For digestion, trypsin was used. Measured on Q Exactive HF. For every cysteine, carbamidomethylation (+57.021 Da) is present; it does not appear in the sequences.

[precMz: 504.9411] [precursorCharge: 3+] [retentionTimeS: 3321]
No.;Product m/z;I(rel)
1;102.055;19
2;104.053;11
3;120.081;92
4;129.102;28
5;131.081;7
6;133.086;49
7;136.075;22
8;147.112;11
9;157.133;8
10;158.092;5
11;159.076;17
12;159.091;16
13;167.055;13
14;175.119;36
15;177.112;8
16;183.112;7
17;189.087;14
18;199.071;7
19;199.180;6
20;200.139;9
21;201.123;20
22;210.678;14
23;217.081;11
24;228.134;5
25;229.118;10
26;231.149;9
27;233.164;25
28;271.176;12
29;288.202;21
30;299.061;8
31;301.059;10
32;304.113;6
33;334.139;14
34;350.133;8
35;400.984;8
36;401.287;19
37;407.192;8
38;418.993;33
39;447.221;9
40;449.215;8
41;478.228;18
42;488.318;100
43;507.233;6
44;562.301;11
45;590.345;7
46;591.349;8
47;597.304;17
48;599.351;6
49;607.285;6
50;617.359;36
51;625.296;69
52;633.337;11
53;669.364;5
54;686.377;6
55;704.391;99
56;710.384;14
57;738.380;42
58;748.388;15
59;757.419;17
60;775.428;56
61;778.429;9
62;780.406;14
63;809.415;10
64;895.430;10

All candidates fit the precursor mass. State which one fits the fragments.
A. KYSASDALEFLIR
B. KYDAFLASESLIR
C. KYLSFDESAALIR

B = KYDAFLASESLIR. b and y ions that find a matching peak: 3 for A, 12 for B and 3 for C.

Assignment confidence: 99%
Annotated peaks: 102.055 imm. E, 120.081 imm. F, 131.081 int AS-CO, 136.075 imm. Y, 158.092 y1-NH3, 159.076 int AS, 175.119 y1, 183.112 int SL-H2O, 189.087 int SE-CO, 199.071 int SE-H2O, 201.123 int SL, 217.081 int SE, 271.176 y2-NH3, 288.202 y2, 304.113 int SES, 334.139 int DAF, 350.133 int YDA, 401.287 y3, 407.192 b3, 478.228 b4, 488.318 y4, 597.304 a5, 599.351 y5-H2O, 607.285 b5-H2O, 617.359 y5, 625.296 b5, 686.377 y6-H2O, 704.391 y6, 710.384 a6, 738.380 b6, 757.419 y7-H2O, 775.428 y7, 809.415 b7
Likely also present: LDFALNMGK, 2+, precursor 504.76. Ions: 147.112 y1, 229.118 b2, 447.221 b4, 449.215 y4, 562.301 y5, 633.337 y6, 780.406 y7, 895.430 y8